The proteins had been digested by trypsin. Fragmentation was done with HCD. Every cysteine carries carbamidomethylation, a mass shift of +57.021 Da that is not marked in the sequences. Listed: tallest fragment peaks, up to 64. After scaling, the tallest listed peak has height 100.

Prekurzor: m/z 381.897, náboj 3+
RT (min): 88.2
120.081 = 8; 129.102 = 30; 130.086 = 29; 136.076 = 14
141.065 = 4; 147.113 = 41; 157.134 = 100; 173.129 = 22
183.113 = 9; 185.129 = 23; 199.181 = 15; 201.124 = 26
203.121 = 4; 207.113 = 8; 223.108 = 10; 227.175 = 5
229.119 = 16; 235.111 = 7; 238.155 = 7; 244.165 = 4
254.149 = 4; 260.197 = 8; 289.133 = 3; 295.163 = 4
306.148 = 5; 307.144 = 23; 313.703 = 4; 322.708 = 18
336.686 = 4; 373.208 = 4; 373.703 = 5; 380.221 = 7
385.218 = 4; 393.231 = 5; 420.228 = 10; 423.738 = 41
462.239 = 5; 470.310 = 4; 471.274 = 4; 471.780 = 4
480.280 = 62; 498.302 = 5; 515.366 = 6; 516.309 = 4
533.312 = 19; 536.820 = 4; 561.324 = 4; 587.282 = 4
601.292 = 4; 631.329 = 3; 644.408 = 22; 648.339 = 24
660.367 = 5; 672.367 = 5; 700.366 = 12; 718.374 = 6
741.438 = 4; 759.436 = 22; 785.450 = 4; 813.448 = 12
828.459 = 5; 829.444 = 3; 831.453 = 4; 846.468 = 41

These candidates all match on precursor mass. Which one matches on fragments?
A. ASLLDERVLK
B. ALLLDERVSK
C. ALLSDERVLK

It is C, ALLSDERVLK. The b and y ion matches total 8 for A, 6 for B and 12 for C.

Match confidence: 99%
Fragment assignments:
  129.102 y1-H2O
  130.086 y1-NH3
  147.113 y1
  157.134 a2
  173.129 LS-CO internal
  183.113 LS-H2O internal
  185.129 b2
  199.181 LL-CO internal
  201.124 LS internal
  227.175 LL internal
  260.197 y2
  313.703 y5-H2O²⁺
  322.708 y5²⁺
  380.221 y6²⁺
  385.218 ERV internal
  423.738 y7²⁺
  471.274 y8-H2O²⁺
  471.780 y8-H2O²⁺ M+1
  480.280 y8²⁺
  498.302 ERVL internal
  515.366 y4
  536.820 y9²⁺
  644.408 y5
  759.436 y6
  828.459 y7-H2O
  829.444 y7-NH3
  846.468 y7